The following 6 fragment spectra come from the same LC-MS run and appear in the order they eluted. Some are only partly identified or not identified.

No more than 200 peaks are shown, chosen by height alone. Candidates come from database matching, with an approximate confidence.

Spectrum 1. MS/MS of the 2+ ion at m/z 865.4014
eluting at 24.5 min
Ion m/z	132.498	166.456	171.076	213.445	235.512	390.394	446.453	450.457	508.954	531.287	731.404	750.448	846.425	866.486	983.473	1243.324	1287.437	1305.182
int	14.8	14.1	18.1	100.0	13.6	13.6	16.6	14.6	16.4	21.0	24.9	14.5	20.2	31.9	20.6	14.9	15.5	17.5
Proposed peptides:
1. TSSSTEGPHDTVGTTPR (confidence 90%)
Calculated mass: 1728.7915 Da
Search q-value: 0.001
Order not fixed by the main ion series: T1-P8, T11-V12, G13-R17
Fragment annotation:
mz,ion
531.287,y5
731.404,y7
846.425,y8
983.473,y9
171.076,b2-H2O

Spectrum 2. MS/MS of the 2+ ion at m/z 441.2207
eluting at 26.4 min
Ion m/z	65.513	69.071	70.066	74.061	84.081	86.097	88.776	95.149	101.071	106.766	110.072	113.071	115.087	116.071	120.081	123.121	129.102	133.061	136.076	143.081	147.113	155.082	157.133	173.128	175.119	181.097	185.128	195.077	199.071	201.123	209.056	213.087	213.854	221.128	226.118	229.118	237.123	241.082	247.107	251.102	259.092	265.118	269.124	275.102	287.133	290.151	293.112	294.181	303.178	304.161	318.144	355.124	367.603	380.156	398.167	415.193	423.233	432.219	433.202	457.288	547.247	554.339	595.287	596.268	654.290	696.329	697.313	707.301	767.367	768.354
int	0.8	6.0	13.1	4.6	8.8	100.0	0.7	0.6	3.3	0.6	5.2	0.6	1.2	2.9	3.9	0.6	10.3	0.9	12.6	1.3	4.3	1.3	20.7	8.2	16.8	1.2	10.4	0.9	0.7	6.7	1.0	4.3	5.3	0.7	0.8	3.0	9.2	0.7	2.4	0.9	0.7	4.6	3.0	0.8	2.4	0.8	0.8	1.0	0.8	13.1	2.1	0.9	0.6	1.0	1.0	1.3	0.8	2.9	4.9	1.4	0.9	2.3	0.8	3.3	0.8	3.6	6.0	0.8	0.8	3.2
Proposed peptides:
1. LATYGGD[Carbamidomethyl]K (confidence 70%)
Fragment annotation:
mz,ion
147.113,y1
433.202,y4
596.268,y5
697.313,y6
768.354,y7
185.128,b2
129.102,y1-H2O
415.193,y4-H2O
157.133,a2
432.219,parent-H2O^2
237.123,TY-CO internal
247.107,TY-H2O internal
265.118,TY internal
74.061,immonium T
84.081,immonium K-NH3
86.097,immonium L/I
136.076,immonium Y

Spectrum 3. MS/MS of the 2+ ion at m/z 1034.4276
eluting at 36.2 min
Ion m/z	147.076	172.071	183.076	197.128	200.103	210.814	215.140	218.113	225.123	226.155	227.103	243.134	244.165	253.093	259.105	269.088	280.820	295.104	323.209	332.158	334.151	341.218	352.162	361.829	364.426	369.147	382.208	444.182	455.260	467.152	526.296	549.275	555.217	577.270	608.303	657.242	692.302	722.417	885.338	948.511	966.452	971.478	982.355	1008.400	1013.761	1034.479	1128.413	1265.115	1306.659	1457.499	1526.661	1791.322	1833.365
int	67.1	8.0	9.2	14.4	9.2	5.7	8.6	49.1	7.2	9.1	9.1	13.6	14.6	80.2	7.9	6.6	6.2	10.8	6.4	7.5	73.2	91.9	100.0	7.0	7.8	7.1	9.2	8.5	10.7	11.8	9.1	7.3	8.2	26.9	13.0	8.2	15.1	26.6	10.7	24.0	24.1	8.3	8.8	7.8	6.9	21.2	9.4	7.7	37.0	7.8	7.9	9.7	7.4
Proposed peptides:
1. HDVPQDSNDNNNEELEAQ (confidence 90%)
Calculated mass: 2066.8413 Da
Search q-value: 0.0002
Order not fixed by the main ion series: H1-D2, P4-Q5, S7-D9, N10-E16
Fragment annotation:
mz,ion
147.076,y1
218.113,y2
253.093,b2
352.162,b3
577.270,b5
692.302,b6
1008.400,b9
200.103,y2-H2O
334.151,b3-H2O
549.275,a5
197.128,VP internal
215.140,EL-CO internal
225.123,EL-H2O internal
243.134,EL internal
657.242,PQDSND internal

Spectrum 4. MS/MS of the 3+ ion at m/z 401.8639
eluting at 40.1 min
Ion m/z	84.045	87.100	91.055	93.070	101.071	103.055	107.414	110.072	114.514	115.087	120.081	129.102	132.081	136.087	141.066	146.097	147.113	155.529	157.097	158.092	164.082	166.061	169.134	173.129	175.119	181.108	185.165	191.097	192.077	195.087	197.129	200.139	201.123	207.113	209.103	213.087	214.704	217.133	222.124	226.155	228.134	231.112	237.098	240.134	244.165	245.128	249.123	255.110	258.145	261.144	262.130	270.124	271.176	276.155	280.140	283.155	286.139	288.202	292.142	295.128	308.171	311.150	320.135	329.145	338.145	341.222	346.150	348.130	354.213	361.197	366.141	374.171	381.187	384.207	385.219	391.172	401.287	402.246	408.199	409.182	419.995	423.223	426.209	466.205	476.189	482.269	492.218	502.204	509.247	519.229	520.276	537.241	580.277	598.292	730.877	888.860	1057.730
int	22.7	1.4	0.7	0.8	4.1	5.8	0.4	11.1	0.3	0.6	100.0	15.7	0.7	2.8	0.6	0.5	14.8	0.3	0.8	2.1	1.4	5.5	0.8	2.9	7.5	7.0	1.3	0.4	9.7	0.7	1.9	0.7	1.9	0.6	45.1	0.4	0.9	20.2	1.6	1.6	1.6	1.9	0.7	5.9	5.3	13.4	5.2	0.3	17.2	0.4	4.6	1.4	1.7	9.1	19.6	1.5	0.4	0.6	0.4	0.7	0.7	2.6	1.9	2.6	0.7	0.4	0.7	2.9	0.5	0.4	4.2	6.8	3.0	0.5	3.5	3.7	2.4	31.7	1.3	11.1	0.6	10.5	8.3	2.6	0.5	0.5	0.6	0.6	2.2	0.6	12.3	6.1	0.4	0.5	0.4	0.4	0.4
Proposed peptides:
1. AHAEQFPFEK (confidence 99%)
Calculated mass: 1202.5720 Da
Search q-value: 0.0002
Order not fixed by the main ion series: A1-H2
Fragment annotation:
mz,ion
147.113,y1
276.155,y2
423.223,y3
520.276,y4
209.103,b2
280.140,b3
409.182,b4
537.241,b5
129.102,y1-H2O
258.145,y2-H2O
262.130,b3-H2O
391.172,b4-H2O
519.229,b5-H2O
181.108,a2
381.187,a4
509.247,a5
217.133,FP-CO internal
245.128,FP internal
320.135,HAE-H2O internal
329.145,AEQ internal
338.145,HAE internal
374.171,PFE internal
466.205,HAEQ internal
84.045,immonium E-H2O
101.071,immonium Q
110.072,immonium H
120.081,immonium F

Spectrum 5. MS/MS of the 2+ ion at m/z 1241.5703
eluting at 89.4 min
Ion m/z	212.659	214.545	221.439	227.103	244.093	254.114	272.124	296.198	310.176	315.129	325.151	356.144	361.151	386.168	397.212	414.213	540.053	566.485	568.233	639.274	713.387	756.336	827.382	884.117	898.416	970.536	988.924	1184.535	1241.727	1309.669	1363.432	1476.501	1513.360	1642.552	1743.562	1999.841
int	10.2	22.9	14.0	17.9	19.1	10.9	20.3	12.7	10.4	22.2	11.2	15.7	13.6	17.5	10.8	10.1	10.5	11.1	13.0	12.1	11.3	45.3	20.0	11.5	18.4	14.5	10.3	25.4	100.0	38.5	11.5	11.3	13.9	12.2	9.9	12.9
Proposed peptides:
1. EAAAQDAINWLDASQAASTEEYK (confidence 90%)
Calculated mass: 2481.1296 Da
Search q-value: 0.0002
Order not fixed by the main ion series: E1-A3, A4-D12, A13-Q15, S18-E21, Y22-K23
Fragment annotation:
mz,ion
310.176,y2
756.336,y6
827.382,y7
898.416,y8
1184.535,y11
272.124,b3
254.114,b3-H2O
325.151,b4-H2O
568.233,b6-H2O
639.274,b7-H2O
315.129,AQD internal
386.168,AAQD internal
414.213,INW internal

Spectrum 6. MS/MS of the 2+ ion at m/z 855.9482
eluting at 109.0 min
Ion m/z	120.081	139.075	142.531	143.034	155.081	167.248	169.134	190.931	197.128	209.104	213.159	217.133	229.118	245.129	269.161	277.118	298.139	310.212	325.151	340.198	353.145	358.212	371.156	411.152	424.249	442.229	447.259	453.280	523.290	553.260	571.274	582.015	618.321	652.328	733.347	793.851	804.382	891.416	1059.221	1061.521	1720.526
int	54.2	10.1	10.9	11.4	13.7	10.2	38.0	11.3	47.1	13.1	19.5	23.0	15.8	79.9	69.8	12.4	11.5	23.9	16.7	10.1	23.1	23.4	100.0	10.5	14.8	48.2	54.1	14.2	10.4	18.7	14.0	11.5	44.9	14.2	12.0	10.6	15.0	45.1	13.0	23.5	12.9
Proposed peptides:
1. PGTDVTVSSVESVLAHL (confidence 90%)
Calculated mass: 1709.8836 Da
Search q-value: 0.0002
Order not fixed by the main ion series: P1-G2, T3-D4, V5-T6, V7-V13, H16-L17
Fragment annotation:
mz,ion
269.161,y2
340.198,y3
453.280,y4
155.081,b2
371.156,b4
571.274,b6
353.145,b4-H2O
553.260,b6-H2O
652.328,b7-H2O

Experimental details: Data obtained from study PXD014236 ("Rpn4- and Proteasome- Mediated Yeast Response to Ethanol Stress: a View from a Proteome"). Derived from Saccharomyces cerevisiae. The sample: medium: YPD. Proteolytic enzyme: trypsin. MS/MS acquired on Q Exactive HF.